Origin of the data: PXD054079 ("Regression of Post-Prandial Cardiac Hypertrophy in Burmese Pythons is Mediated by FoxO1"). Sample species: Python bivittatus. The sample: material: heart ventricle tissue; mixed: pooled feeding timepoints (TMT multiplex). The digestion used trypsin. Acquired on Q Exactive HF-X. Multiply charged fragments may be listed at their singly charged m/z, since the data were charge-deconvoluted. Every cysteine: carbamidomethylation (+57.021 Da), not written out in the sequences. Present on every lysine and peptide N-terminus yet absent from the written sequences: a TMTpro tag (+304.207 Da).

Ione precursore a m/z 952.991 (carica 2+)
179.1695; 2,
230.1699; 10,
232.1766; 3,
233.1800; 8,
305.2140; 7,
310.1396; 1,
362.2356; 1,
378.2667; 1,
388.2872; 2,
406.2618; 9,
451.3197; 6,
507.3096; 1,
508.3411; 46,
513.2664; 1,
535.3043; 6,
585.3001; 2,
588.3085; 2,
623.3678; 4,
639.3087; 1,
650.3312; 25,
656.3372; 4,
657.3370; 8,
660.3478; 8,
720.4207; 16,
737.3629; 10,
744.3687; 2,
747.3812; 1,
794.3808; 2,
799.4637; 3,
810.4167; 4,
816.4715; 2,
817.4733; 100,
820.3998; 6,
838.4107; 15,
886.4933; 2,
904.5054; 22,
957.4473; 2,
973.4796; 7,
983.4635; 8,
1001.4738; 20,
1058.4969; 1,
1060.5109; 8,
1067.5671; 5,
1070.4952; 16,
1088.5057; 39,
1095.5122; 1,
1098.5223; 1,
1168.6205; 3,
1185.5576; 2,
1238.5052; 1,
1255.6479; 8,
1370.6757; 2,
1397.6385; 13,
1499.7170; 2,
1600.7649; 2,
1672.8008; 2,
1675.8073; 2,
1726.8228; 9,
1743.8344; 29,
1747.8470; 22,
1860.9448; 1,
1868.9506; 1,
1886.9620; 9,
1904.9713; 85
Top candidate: TEDSTYSPPDGK (confidence 0.99)
Modified residues: only the fixed ones
Molecular formula: C70[13C]14H131N15[15N]4O30
Monoisotopic mass: 1903.9660 Da
Bonds covered: 11 of 11
Species: Python bivittatus
Precursor neutral mass: 1903.967 Da
Ions assigned: intact tag 305.21; int. PPD 310.14; a1 378.27; b1 406.26; y1 451.32; a2 507.31; y2 508.34; b2 535.30; y3 623.37; b3 650.33; y4 720.42; b4 737.36; y5-H2O 799.46; a5 810.42; y5 817.47; b5-H2O 820.40; b5 838.41; y6-H2O 886.49; y6 904.51; a6 973.48; b6-H2O 983.46; b6 1001.47; a7 1060.51; y7 1067.57; b7-H2O 1070.50; b7 1088.51; y8 1168.62; b8 1185.56; y9 1255.65; y10 1370.68; b10 1397.64; y11 1499.72; p 1904.97